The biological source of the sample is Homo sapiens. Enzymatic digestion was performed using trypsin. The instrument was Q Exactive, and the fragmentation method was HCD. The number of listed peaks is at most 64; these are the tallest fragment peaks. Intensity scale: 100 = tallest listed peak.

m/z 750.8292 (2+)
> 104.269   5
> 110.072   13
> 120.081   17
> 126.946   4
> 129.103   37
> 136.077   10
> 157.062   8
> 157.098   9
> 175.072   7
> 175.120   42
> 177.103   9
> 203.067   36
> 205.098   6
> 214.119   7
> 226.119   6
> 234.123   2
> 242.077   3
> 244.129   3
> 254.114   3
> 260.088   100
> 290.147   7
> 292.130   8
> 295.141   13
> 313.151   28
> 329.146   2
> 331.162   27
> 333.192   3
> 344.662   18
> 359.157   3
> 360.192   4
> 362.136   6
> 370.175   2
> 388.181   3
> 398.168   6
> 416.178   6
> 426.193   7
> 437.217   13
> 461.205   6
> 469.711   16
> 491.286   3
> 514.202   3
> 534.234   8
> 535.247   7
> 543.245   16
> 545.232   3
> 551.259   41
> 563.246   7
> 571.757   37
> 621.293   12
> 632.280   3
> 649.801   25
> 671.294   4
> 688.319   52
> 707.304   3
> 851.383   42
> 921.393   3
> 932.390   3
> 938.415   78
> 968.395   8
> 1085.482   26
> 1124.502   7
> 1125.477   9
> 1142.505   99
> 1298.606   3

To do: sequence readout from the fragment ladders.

Precursor m/z 750.8292 at 2+ works out to 1499.644 Da neutral mass.

y-ion series, C-terminus onward, starting at 19.018 (water plus a proton):
y1 175.120: +156.102 = R
y2 290.147: +115.027 = D
y3 437.217: +147.070 = F
y4 551.259: +114.042 = N
y5 688.319: +137.060 = H
y6 851.383: +163.064 = Y
y7 938.415: +87.032 = S
y8 1085.482: +147.067 = F
y9 1142.505: +57.023 = G
y? 1298.606: +156.101 = a gap that could be R, or G + V
End of the y ladder to MH+: 202.05 = a gap that could be D + S

For the b series, read from the N-terminus and start from a proton (1.007):
b2 203.067: +202.060 = a gap that could be A + M, or D + S
b3 260.088: +57.021 = G
b4 359.157: +99.069 = V
b5 416.178: +57.021 = G
b6 563.246: +147.068 = F

These singly charged ions give only part of the sequence: (202.060 Da)GVGFSYHNFDR.

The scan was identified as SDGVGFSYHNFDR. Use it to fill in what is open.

202.060 Da is SD, whose residues add up to 202.059.
Calculated mass 1499.643 Da; observed 1499.644 Da.

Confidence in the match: 99%
Peak labels: 260.088 -> b3, 1142.505 -> y9, 938.415 -> y7, 688.319 -> y5, 175.120 -> y1, 851.383 -> y6, 551.259 -> y4, 129.103 -> int GV-CO, 571.757 -> y9++, 203.067 -> b2, 331.162 -> a4, 1085.482 -> y8, 649.801 -> y11++, 120.081 -> immonium F, 469.711 -> y7++, 543.245 -> y8++, 110.072 -> immonium H, 437.217 -> y3, 621.293 -> y10++, 136.077 -> immonium Y, 157.098 -> int GV, 177.103 -> int GF-CO, 1125.477 -> y9-NH3, 292.130 -> int GFS, 534.234 -> y4-NH3, 214.119 -> int GVG, 426.193 -> y6++, 1124.502 -> y9-H2O, 175.072 -> a2, 290.147 -> y2, 563.246 -> b6, 398.168 -> b5-H2O, 416.178 -> b5, 205.098 -> int GF, 671.294 -> y5-NH3, 921.393 -> y7-NH3, 388.181 -> a5, 242.077 -> b3-H2O, 545.232 -> b6-H2O, 359.157 -> b4, 1298.606 -> y11, 932.390 -> b9-H2O, 329.146 -> int DGVG